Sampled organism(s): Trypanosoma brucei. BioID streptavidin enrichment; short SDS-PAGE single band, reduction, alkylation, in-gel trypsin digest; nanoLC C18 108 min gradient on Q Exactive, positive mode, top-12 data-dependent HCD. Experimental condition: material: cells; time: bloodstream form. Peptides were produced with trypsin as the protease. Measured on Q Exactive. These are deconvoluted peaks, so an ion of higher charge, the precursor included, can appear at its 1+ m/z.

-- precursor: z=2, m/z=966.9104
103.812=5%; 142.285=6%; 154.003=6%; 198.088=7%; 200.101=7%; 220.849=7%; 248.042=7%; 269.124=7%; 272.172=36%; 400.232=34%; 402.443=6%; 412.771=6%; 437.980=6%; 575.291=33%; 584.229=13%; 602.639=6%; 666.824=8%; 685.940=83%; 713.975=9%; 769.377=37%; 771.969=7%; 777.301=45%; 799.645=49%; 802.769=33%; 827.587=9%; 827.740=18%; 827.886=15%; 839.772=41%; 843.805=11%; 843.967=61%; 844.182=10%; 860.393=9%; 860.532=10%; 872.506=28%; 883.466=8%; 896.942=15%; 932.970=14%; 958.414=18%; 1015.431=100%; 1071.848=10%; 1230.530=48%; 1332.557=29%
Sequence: AAGSADETSQGGAEGEDGAPR, 90%
Elemental formula: C74H117N25O36; Calculated mass: 1931.8093 Da; Mass error: -1.6 ppm; Matched intensity: 29%; Bonds covered: 6 of 20; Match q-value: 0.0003; Protein: Transmembrane protein (Tb08.10J17.30, Q581D5); Residues: 68-88; Species: Trypanosoma brucei; Precursor neutral mass: 1931.806 Da; Residues the ladder does not order: A1-G3, S4-T8, S9-Q10, G12-D17, G18-A19, P20-R21
Annotation:
103.812=5% "unassigned"; 142.285=6% "unassigned"; 154.003=6% "unassigned"; 198.088=7% "unassigned"; 200.101=7% "b(3)"; 220.849=7% "unassigned"; 248.042=7% "unassigned"; 269.124=7% "b(4)-H2O"; 272.172=36% "y(2)"; 400.232=34% "y(4)"; 402.443=6% "unassigned"; 412.771=6% "unassigned"; 437.980=6% "unassigned"; 575.291=33% "unassigned"; 584.229=13% "b(7)-H2O"; 602.639=6% "unassigned"; 666.824=8% "unassigned"; 685.940=83% "unassigned"; 713.975=9% "unassigned"; 769.377=37% "unassigned"; 771.969=7% "unassigned"; 777.301=45% "unassigned"; 799.645=49% "unassigned"; 802.769=33% "unassigned"; 827.587=9% "unassigned"; 827.740=18% "unassigned"; 827.886=15% "unassigned"; 839.772=41% "unassigned"; 843.805=11% "unassigned"; 843.967=61% "unassigned"; 844.182=10% "unassigned"; 860.393=9% "unassigned"; 860.532=10% "unassigned"; 872.506=28% "unassigned"; 883.466=8% "unassigned"; 896.942=15% "unassigned"; 932.970=14% "unassigned"; 958.414=18% "y(10)"; 1015.431=100% "y(11)"; 1071.848=10% "unassigned"; 1230.530=48% "y(13)"; 1332.557=29% "unassigned"